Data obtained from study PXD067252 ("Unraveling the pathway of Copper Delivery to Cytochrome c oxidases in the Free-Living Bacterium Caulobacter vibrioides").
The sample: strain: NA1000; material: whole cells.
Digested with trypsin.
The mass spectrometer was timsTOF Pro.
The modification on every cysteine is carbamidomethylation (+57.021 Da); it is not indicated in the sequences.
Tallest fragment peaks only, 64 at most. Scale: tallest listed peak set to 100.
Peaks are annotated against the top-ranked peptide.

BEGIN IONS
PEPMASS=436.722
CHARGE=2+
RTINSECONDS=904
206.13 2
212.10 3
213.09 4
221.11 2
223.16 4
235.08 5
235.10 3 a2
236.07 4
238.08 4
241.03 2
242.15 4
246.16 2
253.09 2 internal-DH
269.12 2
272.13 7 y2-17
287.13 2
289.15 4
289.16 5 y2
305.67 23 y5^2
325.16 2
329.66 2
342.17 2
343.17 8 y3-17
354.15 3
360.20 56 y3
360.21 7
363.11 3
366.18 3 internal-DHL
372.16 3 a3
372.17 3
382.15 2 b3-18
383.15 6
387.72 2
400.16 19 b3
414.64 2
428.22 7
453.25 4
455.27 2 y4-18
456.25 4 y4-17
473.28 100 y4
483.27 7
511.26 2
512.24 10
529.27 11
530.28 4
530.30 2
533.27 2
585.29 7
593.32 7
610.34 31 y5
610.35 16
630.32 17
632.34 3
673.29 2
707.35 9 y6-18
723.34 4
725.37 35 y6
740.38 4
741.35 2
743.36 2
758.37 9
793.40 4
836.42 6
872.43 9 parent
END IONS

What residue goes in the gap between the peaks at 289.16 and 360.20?
The spacing comes out at 71.04. That corresponds to alanine (A), residue mass 71.04.

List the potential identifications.
FDHLANR - 99%

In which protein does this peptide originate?
Phenylalanine-4-hydroxylase (phhA, Q9A7V7), residues 99 to 105.

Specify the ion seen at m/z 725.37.
m/z 725.37 is identified as y6, representing the last 6 residues (DHLANR), charge 1+.